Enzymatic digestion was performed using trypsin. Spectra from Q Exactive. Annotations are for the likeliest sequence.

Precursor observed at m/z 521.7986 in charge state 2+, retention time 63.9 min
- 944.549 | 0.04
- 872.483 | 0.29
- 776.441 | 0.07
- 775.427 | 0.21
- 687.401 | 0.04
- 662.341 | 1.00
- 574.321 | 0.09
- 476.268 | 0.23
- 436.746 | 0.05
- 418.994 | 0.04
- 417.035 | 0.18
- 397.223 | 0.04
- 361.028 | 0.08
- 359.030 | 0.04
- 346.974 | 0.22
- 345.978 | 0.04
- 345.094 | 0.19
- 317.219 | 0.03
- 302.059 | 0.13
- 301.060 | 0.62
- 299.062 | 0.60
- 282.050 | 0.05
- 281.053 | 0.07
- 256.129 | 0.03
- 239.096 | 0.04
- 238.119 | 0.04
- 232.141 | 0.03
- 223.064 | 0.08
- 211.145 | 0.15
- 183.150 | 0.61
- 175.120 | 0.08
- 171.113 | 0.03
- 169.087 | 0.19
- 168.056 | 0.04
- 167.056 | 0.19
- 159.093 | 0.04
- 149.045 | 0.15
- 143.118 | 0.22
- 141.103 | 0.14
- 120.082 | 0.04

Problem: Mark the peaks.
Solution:
y5 662.341
y7 872.483
y4 476.268
a2 143.118
y6 775.427
y1 175.120
y7^2 436.746
int PIW 397.223
immonium W 159.093
y2 232.141
b2 171.113

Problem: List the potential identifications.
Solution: GIPIWMIGR
Probability: 0.99